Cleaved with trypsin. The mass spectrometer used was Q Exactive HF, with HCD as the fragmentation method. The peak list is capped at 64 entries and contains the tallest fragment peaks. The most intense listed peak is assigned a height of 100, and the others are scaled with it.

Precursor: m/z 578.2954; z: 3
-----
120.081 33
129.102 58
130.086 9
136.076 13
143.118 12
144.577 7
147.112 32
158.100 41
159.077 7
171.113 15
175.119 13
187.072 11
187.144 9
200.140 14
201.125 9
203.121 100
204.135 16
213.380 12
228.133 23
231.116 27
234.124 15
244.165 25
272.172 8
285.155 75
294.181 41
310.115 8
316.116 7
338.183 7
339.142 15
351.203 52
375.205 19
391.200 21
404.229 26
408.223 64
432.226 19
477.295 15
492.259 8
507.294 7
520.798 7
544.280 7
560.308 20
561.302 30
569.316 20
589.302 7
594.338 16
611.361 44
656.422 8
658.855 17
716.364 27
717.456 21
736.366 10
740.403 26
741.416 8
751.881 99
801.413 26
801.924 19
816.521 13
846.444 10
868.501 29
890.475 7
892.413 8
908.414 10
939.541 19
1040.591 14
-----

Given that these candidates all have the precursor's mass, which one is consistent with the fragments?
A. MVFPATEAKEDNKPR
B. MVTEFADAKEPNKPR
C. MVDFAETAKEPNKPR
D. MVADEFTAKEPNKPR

D, i.e. MVADEFTAKEPNKPR.

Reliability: 99%
Ions assigned: [(120.08, "F immonium"), (175.12, "y1"), (203.12, "a2"), (231.12, "b2"), (272.17, "y2"), (316.12, "int ADE"), (520.80, "y9++"), (594.34, "y10++"), (611.36, "y5"), (658.86, "y11++"), (716.36, "y12++"), (740.40, "y6"), (751.88, "y13++"), (801.41, "y14++"), (868.50, "y7"), (939.54, "y8"), (1040.59, "y9")]